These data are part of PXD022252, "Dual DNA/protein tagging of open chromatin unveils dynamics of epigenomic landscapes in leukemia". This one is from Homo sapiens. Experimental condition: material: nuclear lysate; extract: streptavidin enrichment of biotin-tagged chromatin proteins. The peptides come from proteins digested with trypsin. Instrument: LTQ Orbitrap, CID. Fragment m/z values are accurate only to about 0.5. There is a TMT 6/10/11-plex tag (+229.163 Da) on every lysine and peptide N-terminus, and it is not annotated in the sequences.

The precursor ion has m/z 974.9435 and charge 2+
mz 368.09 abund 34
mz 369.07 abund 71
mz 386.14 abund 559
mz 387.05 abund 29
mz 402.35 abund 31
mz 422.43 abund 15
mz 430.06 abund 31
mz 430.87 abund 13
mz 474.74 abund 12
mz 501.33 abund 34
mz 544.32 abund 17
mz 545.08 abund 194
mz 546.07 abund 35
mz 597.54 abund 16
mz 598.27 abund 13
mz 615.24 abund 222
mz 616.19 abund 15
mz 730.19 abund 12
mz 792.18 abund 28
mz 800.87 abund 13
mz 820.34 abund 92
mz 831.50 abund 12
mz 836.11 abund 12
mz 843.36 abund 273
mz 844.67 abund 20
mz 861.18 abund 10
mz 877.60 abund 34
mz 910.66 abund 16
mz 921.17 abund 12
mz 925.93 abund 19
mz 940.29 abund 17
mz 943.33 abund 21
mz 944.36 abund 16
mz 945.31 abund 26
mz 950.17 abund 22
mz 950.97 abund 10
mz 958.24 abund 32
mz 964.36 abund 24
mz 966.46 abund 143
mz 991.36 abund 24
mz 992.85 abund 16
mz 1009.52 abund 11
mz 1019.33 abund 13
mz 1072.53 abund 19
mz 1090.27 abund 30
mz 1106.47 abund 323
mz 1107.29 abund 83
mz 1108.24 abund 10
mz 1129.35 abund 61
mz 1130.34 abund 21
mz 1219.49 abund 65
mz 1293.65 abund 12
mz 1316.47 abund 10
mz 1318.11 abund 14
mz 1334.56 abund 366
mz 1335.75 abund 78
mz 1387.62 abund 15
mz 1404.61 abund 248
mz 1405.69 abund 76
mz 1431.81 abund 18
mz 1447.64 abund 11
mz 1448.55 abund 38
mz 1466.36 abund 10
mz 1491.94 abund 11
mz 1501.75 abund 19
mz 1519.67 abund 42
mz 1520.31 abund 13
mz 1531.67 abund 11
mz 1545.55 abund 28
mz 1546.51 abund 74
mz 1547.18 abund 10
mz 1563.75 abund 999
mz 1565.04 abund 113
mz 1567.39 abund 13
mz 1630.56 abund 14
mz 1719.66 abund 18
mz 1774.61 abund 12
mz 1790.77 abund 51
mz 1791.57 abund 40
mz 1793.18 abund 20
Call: AEDFQGNDLDNDPNR
Estimated confidence: 99%
Calculated monoisotopic mass: 1947.8762 Da
Precursor error: -1.9 ppm
Share of listed intensity explained: 79%
Bonds covered: 9 of 14
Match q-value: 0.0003
Protein: Protein SSX2 (SSX2, Q16385)
Protein positions: 76-90
Taxon: Homo sapiens
Measured neutral mass: 1947.872 Da
Fragment matches: b12 (1563.75) | y3 (386.14) | b10 (1334.56) | b8 (1106.47) | y7 (843.36) | y12 (1404.61) | y5 (615.24) | b3 (545.08) | b5 (820.34) | b8 iso1 (1107.29) | b10 iso1 (1335.75) | y12 iso1 (1405.69) | b12-NH3 (1546.51) | y3-NH3 (369.07) | b9 (1219.49) | y10 (1129.35) | y13 (1519.67) | b11 (1448.55) | b3 iso1 (546.07) | y4 (501.33) | y3-H2O (368.09) | y8 (958.24) | a2 (402.35) | b2 (430.06) | y3 iso1 (387.05) | b12-H2O (1545.55) | b7 (991.36) | y10 iso1 (1130.34) | y5 iso1 (616.19)